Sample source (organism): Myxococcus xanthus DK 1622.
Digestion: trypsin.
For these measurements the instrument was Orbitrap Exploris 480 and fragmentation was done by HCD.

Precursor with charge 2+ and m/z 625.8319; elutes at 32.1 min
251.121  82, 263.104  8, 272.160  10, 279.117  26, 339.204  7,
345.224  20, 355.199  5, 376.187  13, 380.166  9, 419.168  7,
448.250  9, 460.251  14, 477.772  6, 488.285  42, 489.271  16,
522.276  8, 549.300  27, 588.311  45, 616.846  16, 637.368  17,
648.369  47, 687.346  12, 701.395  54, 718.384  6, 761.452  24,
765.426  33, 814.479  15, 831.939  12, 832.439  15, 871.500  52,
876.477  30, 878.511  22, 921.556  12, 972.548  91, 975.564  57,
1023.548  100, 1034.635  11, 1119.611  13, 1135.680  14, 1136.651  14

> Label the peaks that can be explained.
m/z 251.121: a2
m/z 272.160: TGL internal
m/z 279.117: b2
m/z 345.224: y3
m/z 380.166: b3
m/z 460.251: y4
m/z 477.772: y9-H2O²⁺
m/z 588.311: y5
m/z 701.395: y6
m/z 814.479: y7
m/z 871.500: y8
m/z 972.548: y9
m/z 1119.611: y10

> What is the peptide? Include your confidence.
#1 MFTGLIQDLGR - 99%
Further peaks fit a co-eluting peptide: IIFDIVTSSVR, charge 2, m/z 625.37; its peaks: y4 448.250, b4 489.271, y5 549.300, y6 648.369, y7 761.452, y8 876.477, y9 1023.548